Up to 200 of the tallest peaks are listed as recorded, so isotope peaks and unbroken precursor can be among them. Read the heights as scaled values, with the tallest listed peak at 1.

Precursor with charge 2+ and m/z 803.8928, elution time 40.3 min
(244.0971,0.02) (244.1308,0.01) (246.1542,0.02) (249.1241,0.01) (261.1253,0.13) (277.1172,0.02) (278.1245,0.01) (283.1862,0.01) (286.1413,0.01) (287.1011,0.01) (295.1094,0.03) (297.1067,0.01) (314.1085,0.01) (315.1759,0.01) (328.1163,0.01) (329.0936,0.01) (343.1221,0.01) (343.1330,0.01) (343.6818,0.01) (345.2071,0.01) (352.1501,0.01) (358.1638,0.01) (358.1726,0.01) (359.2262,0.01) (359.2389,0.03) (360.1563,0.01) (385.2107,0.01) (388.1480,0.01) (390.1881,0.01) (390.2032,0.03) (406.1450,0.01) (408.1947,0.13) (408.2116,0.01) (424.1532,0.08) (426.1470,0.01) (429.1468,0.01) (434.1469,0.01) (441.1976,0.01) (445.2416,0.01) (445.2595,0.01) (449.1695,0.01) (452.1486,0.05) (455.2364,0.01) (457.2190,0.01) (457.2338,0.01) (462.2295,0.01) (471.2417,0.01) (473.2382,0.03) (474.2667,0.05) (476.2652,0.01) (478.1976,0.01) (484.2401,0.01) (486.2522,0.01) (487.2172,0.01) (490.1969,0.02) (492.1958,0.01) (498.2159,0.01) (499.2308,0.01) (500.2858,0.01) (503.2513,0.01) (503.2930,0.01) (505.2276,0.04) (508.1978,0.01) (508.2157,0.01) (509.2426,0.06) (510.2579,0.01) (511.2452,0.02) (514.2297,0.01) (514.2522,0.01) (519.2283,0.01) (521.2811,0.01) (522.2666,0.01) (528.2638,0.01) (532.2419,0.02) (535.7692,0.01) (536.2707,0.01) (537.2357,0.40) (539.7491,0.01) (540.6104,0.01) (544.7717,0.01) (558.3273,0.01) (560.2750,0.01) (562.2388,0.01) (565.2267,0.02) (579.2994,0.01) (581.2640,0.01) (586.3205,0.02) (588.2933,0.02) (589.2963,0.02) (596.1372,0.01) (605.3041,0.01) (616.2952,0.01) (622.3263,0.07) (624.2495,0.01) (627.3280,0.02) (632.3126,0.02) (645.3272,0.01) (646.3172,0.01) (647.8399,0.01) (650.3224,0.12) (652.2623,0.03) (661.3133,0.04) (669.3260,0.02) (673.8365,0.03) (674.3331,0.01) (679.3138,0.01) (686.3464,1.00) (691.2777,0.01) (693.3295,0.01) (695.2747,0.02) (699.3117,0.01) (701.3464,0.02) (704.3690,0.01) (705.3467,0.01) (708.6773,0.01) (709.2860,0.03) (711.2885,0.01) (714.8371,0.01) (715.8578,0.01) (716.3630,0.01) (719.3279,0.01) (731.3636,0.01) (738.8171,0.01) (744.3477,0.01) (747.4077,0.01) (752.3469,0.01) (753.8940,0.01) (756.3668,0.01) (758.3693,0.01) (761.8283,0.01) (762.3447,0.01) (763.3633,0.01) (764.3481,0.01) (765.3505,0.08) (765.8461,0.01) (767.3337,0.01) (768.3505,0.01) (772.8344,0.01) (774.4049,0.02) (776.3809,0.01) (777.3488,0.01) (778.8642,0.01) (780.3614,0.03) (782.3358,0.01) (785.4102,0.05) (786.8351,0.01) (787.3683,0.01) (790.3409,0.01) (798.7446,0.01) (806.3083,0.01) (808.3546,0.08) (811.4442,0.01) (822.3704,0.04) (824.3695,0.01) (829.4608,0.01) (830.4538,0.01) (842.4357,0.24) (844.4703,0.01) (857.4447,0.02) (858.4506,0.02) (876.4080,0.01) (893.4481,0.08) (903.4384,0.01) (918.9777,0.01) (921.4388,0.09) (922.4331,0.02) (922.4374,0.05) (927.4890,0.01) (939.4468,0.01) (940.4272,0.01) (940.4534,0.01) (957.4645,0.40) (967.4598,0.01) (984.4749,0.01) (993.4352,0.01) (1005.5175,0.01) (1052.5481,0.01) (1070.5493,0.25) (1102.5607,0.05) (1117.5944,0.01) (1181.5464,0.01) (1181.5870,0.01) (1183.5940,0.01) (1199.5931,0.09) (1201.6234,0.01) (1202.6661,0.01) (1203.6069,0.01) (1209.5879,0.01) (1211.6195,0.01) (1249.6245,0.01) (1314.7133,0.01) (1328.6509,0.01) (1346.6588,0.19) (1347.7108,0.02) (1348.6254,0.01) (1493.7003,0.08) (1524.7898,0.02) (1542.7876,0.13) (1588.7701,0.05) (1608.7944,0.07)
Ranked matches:
- IM[Oxidation]FEIDGVPDDIAR [confident, 99%]
PTMs: oxidation on M2 | Chemical formula: C70H111N17O24S | Calculated monoisotopic mass: 1605.7709 Da | Share of listed intensity explained: 71% | Cleavages seen: 11 of 13 | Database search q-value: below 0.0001 | Neutral mass: 1605.771 Da | Order not fixed by the main ion series: P9-D10, A13-R14
Peak identities: y2 (246.15); internal-FE-CO (249.12); b2 (261.13); internal-FE (277.12); internal-IDG (286.14); internal-M[Oxidation]F (295.11); internal-PDD (328.12); internal-EID (358.16); y3 (359.24); internal-IDGV (385.21); b3-H2O (390.19); internal-FEI (390.20); internal-M[Oxidation]FE-H2O (406.15); b3 (408.19); internal-M[Oxidation]FE (424.15); internal-PDDI (441.20); b4-CH4SO (473.24); y4 (474.27); internal-FEID (505.23); a4 (509.24); b4-H2O (519.23); b4 (537.24); b5-CH4SO (586.32); a5 (622.33); b5-H2O (632.31); b5 (650.32); y6-NH3 (669.33); y12^2+ (673.84); y12^2+ iso1 (674.33); y6 (686.35); b6-CH4SO (701.35); b7-CH4SO (758.37); b6 (765.35); y7 (785.41); b7 (822.37); y8 (842.44); b8-CH4SO (857.44); b8-CH4SO iso1 (858.45); a8 (893.45); b8 (921.44); b8 iso1 (922.44); y9-H2O (939.45); y9-H2O iso1 (940.45); y9 (957.46); y10 (1070.55); y11-H2O (1181.59); y11 (1199.59); y12-H2O (1328.65); y12 (1346.66); y13 (1493.70)

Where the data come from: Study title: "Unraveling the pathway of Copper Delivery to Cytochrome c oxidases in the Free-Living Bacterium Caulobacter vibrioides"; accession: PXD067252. The sample was prepared from Caulobacter vibrioides NA1000. Sample conditions: strain: NA1000; material: whole cells. Digestion: trypsin. Spectra were acquired on timsTOF Pro.